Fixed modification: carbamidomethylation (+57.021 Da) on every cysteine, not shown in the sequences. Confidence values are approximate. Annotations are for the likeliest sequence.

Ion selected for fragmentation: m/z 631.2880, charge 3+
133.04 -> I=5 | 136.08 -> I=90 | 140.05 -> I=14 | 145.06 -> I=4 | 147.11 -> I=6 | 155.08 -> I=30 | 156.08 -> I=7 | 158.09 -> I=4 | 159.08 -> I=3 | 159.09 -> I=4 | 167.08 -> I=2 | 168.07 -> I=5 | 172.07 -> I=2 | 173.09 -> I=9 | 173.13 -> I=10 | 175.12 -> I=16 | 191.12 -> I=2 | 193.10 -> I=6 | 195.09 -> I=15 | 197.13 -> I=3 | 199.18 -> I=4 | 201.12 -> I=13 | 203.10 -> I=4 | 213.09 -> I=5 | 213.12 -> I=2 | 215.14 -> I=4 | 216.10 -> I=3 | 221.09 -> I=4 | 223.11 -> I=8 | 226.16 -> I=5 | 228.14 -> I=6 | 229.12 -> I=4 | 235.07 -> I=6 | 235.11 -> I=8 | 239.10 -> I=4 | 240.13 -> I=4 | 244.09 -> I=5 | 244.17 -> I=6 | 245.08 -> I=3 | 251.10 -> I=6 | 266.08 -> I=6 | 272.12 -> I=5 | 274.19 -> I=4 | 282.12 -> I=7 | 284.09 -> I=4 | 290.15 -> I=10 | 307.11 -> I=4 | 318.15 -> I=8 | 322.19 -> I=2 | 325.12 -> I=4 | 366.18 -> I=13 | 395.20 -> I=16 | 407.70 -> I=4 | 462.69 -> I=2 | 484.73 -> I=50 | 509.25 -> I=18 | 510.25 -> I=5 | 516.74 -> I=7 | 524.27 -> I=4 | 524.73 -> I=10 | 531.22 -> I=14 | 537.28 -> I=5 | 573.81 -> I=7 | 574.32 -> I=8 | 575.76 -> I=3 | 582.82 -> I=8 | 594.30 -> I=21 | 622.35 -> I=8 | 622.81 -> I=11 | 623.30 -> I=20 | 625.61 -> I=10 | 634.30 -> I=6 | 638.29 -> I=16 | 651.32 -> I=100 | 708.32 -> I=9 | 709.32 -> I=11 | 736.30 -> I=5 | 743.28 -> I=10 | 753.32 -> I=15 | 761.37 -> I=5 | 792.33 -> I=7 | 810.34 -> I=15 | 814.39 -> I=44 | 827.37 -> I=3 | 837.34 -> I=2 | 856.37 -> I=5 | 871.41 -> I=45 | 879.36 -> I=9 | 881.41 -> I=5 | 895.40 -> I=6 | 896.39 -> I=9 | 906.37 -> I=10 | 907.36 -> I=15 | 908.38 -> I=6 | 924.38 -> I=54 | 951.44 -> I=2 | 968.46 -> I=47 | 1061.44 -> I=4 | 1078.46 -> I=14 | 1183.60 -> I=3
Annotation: y1 +R at 175.12 | y2 +F at 322.19 | y4 +SQ at 537.28 | y5 +G at 594.30 | y6 +G at 651.32 | y7 +Y at 814.39 | y7++ at 407.70 | y8 +G at 871.41 | y9 +P at 968.46 | y9++ at 484.73 | b2 +HG at 195.09 | b3 +S at 282.12 | b4 +I at 395.20 | b5 +N at 509.25 | b6 +E at 638.29 | b7 +D at 753.32 | b8 +G at 810.34 | b9 +N at 924.38 | b9++ at 462.69 | b11 +PG at 1078.46 | y1-NH3 at 158.09 | y6-NH3 at 634.30 | y9-NH3 at 951.44 | b7-NH3 at 736.30 | b8-H2O at 792.33 | b9-H2O at 906.37 | b9-NH3 at 907.36 | b11-NH3 at 1061.44 | b11-NH3++ at 531.22 | a9 at 896.39 | precursor-NH3+++ at 625.61 | int. GS at 145.06 | int. PG at 155.08 | int. GN at 172.07 | int. SI-CO at 173.13 | int. GY-CO at 193.10 | int. SI at 201.12 | int. SQ at 216.10 | int. GY at 221.09 | int. IN at 228.14 | int. NE at 244.09 | int. ED at 245.08 | int. PGY at 318.15 | immonium Y at 136.08
Leading candidate: HGSINEDGNPGYGGSQFR 99%
PTMs: none
Chemical formula: C79H114N26O29
Monoisotopic mass: 1890.8245 Da
Mass error: +9.3 ppm
Intensity explained: 69%
Cleavages seen: 15 of 17
Protein: Uncharacterized protein (NEMVEDRAFT_v1g243682, A7S917)
Taxon: Nematostella vectensis
Cleavage: one end was not made by the enzyme
Order not shown by the fragments: H1-G2, S15-Q16

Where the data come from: Organism of origin: Nematostella vectensis. Sample details: material: whole polyps (3 females pooled); strain: North Carolina population; treatment: control (20 °C, normal conditions). Proteins were digested with trypsin. Peptides were fragmented with HCD and the spectra were recorded on Q Exactive.